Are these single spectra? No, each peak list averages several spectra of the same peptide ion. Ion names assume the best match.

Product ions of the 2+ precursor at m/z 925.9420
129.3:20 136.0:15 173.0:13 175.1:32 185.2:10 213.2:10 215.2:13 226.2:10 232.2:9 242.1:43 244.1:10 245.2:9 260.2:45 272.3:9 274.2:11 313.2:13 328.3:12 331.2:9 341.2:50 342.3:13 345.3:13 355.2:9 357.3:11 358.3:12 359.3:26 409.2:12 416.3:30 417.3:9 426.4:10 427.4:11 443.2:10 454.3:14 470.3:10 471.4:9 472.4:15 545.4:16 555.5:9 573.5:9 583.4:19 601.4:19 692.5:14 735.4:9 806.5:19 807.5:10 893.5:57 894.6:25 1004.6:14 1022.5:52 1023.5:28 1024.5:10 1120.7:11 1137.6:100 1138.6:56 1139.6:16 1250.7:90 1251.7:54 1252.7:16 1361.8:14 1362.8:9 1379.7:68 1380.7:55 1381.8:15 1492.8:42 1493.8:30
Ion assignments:
175.1	y1 +R
274.2	y2 +V
345.3	y3 +A
416.3	y4 +A
545.4	y5 +E
692.5	y6 +F
806.5	y7 +N
893.5	y8 +S
1022.5	y9 +E
1137.6	y10 +D
1250.7	y11 +L
1379.7	y12 +E
1492.8	y13 +L
173.0	b2 +DG
260.2	b3 +S
359.3	b4 +V
472.4	b5 +L
601.4	b6 +E
328.3	y3-NH3
1004.6	y9-H2O
242.1	b3-H2O
341.2	b4-H2O
454.3	b5-H2O
583.4	b6-H2O
232.2	a3
331.2	a4
417.3	y4 isotope
807.5	y7 isotope
894.6	y8 isotope
1023.5	y9 isotope
1138.6	y10 isotope
1251.7	y11 isotope
1380.7	y12 isotope
1493.8	y13 isotope
Rank 1: DGSVLELDESNFEAAVR
Probability correct: 99%
Alternatives: none found
Modifications: none
Theoretical neutral mass: 1849.8694 Da
Order not fixed by the main ion series: D1-G2

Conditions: Species: Zea mays. Ion dissociation was performed by HCD. Fragments were measured at unit resolution, so match them within 0.5 m/z.